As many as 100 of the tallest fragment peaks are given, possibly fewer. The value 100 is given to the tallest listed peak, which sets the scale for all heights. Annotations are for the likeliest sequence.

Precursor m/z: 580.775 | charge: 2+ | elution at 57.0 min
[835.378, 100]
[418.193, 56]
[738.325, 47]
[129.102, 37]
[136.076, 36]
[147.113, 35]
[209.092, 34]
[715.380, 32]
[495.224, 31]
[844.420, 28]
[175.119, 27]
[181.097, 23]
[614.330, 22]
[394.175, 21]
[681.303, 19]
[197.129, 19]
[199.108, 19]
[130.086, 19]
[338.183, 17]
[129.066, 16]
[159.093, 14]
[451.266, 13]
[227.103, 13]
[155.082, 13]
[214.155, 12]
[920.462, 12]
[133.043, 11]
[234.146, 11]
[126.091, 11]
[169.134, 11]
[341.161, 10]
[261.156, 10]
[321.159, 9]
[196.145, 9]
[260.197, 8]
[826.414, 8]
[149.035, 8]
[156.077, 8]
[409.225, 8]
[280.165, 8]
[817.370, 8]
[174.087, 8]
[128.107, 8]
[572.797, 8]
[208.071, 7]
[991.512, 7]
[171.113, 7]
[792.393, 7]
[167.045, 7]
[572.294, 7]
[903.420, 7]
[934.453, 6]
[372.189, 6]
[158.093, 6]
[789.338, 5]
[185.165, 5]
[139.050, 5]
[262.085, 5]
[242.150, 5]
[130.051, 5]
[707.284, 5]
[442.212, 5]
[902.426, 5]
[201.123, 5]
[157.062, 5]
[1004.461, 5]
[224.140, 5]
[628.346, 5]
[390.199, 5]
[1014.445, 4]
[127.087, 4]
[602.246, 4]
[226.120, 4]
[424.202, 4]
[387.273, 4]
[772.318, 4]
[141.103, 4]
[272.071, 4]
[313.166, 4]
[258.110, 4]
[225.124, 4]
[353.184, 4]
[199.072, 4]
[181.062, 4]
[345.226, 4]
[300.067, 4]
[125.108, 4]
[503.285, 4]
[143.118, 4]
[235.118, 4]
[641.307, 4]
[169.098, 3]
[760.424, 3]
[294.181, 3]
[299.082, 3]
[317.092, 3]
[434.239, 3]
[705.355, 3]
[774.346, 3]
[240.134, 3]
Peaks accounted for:
ion	m/z
y1 +K	147.113
y2 +S	234.146
y3 +C[+57.0215]	394.175
y4 +T	495.224
y5 +W	681.303
y6 +G	738.325
y7 +P	835.378
y7(2+)	418.193
y8 +V	934.453
b2 +EP	227.103
b9	1014.445
y1-H2O	129.102
y1-NH3	130.086
y7-H2O	817.370
b2-H2O	209.092
a2	199.108
PVP internal	294.181
PGW internal	341.161
PGWT internal	442.212
Imm-C(cam)	133.043
Imm-W	159.093
Assignment: EPVPGWTC[+57.0215]SK, probability 0.99
Modified residues: carbamidomethylation on C8; Chemical formula: C51H77N13O16S; Calculated monoisotopic mass: 1159.5332 Da; Bonds covered: 8 of 9; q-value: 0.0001; From protein: Fatty acyl-CoA reductase (A0A8R2AKD1); Residues: 242-251; Measured neutral mass: 1159.535 Da

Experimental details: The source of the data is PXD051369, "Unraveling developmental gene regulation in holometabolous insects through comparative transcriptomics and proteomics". The sample derives from Bombyx mori. Sample details: material: whole animal; time: egg, freshly laid (white); stage: egg. Digest: trypsin. The peptide ions were fragmented by HCD; the mass spectrometer was Orbitrap Exploris 480.